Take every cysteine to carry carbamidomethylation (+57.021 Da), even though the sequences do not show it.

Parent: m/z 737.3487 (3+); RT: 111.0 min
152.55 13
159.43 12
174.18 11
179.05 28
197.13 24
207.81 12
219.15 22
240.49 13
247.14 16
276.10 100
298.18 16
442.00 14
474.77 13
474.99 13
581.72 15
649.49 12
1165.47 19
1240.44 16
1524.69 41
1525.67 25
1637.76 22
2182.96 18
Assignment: VFIFQACRGDQSDIPVTPC
Probability correct: 0.90
Modified residues: only the fixed ones
Formula: C96H148N26O30S2
Cleavages seen: 5 of 18
Species: Sparus aurata
Cleavage: one end was not made by the enzyme
Ions assigned: 179.05 = y1 | 276.10 = y2 | 247.14 = b2 | 1524.69 = b13 | 1637.76 = b14 | 219.15 = a2 | 197.13 = int PV | 298.18 = int PVT

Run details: Species sampled: Sparus aurata. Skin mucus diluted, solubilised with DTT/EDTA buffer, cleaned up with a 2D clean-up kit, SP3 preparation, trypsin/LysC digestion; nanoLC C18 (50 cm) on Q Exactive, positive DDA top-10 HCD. Conditions of this sample: material: skin mucus; treatment: hypoxia. The digestion used trypsin. Measured on Q Exactive.